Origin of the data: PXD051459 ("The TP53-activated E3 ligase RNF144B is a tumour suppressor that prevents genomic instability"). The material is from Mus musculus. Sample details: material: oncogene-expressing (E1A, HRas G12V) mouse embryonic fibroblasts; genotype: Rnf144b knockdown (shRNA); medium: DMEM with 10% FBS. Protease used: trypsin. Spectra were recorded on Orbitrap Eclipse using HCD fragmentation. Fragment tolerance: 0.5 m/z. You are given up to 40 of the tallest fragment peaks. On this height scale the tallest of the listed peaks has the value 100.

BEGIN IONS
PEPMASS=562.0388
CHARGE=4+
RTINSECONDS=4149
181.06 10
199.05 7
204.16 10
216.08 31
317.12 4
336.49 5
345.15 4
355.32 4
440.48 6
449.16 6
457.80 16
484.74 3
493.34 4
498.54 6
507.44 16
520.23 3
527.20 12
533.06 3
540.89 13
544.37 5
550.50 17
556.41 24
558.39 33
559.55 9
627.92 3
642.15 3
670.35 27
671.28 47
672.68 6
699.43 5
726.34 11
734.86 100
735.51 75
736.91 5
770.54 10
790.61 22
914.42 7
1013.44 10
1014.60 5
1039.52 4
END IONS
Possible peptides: {"DANKENTLNQLVGAAFGAAGQR": "90%"}
Mods: none; Elemental formula: C94H153N31O33; Theoretical neutral mass: 2244.1247 Da; Precursor error: +0.6 ppm; Explained intensity: 38%; Cleavages seen: 7 of 21; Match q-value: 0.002; Precursor neutral mass: 2244.126 Da; Peptide ends: one end was not made by the enzyme; Order not shown by the fragments: D1-E5, T7-V12, F16-A19, G20-R22
Labelled peaks:
181.06,y3 2+
558.39,b5
671.28,b12 2+
672.68,b6
699.43,b13 2+
726.34,b14-H2O 2+
734.86,b14 2+
770.54,b15 2+